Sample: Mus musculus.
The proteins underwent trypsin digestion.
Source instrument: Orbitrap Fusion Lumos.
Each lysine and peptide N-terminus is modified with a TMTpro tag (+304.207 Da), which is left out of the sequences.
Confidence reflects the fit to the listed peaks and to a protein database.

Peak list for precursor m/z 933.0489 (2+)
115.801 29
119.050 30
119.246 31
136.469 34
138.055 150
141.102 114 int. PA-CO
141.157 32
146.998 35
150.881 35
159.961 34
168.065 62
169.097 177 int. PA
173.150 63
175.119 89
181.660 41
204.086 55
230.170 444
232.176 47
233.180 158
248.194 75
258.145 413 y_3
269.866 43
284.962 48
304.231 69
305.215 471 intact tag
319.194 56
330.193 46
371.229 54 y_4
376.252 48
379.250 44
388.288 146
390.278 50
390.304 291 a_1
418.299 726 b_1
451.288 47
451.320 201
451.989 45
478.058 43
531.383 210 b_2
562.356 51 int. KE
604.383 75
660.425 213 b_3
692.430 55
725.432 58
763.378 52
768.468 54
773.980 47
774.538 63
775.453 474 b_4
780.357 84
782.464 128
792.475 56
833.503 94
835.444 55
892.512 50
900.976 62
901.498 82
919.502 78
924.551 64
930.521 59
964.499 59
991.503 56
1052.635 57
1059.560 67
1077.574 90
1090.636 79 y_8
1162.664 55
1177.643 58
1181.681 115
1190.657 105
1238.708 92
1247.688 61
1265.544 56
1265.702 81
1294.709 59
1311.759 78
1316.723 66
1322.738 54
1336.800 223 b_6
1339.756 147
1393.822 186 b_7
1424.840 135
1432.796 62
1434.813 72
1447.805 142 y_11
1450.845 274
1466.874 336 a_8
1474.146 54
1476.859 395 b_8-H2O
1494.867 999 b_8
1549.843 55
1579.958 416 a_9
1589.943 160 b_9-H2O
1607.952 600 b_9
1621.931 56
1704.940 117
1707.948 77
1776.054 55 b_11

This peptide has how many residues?
12 residues long.

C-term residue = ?
The residue is alanine (A).

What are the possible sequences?
ILEDKEGTLPAA (0.99)

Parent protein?
6-phosphogluconolactonase (Pgls, Q9CQ60), residues 215 to 226.